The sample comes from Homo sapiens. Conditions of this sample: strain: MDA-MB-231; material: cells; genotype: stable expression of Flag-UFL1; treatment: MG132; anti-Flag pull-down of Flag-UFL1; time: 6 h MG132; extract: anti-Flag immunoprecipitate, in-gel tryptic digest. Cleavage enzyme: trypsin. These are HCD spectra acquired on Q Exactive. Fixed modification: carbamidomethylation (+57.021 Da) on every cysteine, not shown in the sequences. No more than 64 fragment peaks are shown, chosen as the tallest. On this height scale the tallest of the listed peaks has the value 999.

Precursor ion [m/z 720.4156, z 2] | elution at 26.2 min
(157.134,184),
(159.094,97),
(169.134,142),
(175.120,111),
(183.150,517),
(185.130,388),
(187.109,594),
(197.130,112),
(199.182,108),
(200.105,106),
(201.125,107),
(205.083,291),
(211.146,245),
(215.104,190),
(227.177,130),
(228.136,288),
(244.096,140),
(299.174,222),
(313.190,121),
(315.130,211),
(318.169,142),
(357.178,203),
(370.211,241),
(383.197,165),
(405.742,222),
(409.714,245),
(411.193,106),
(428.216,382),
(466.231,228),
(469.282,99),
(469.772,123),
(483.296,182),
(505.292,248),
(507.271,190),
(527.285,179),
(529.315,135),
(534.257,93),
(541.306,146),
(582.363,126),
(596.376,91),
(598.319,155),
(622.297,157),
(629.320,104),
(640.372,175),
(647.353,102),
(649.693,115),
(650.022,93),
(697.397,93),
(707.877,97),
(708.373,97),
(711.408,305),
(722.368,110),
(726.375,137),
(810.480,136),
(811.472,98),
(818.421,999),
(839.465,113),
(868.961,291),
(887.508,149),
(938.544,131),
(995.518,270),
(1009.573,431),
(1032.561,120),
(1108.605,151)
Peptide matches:
1. INEAIVAVQAIIAD (prob. 0.99)
Modified residues: none; Elemental formula: C64H110N16O21; Calculated mass: 1438.8031 Da; Precursor mass error: +9.4 ppm; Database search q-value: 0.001; Protein match: RNA transcription, translation and transport factor protein (RTRAF, Q9Y224); Protein's organism: Homo sapiens; Measured neutral mass: 1438.817 Da; Peptide ends: one end was not made by the enzyme; Order not shown by the fragments: I1-N2, A13-D14
Assignments:
205.08 y2
318.17 y3
228.14 b2
357.18 b3
428.22 b4
541.31 b5
640.37 b6
711.41 b7
810.48 b8
938.54 b9
1009.57 b10
411.19 b4-NH3
299.17 internal AVQ
313.19 internal QAI
315.13 internal NEA
370.21 internal AVQA